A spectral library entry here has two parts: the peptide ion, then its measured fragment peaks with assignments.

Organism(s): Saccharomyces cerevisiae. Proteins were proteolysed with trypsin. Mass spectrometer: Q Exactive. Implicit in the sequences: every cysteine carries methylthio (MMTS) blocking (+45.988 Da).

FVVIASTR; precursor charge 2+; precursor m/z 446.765
[
100.112 100
219.149 55 = a2
646.385 52 = y6
120.081 47 = Imm-F
547.319 34 = y5
247.143 29 = b2
360.028 29
72.081 25 = Imm-V
765.419 24
434.235 23 = y4
86.097 20 = Imm-L/I
361.026 15
870.533 14
175.119 12 = y1
150.058 11
359.026 11
70.066 10
91.058 10
103.039 8
73.047 8
84.081 8
748.397 7
185.164 7 = internal VI-CO
136.075 7
747.406 7
270.123 6
609.321 6
133.085 6
705.383 5
129.102 3
346.212 3 = b3
745.450 3 = y7
167.055 3
89.060 3
213.159 3 = internal VI
259.138 3 = y2-NH3
104.053 3
66.145 3
110.071 2
149.044 2
]
Chance of being right: 99%